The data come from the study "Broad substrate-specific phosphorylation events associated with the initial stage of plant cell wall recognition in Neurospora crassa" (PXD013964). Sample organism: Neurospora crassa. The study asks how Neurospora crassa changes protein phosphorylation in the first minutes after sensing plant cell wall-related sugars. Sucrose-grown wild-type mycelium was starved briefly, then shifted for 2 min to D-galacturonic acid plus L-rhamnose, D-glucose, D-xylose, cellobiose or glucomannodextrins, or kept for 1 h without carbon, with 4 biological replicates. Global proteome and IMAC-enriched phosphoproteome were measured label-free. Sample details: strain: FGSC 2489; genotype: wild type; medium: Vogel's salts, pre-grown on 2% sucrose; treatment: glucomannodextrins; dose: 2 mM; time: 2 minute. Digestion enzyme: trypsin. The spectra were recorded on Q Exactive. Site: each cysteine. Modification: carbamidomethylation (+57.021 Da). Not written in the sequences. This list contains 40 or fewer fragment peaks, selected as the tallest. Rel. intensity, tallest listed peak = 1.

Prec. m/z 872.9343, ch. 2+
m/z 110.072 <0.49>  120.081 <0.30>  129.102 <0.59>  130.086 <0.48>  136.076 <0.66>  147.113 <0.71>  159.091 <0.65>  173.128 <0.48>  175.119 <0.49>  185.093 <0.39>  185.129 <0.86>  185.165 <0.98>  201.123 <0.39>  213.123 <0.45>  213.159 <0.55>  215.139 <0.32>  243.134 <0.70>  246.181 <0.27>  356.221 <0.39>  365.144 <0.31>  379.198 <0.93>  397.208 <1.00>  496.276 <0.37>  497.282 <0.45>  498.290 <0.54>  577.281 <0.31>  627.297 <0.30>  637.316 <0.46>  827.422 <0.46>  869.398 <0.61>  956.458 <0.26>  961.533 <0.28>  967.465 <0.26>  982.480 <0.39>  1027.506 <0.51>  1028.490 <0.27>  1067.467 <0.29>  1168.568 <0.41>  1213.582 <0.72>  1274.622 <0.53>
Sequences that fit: no reliable match
Observed mass: 1743.854 Da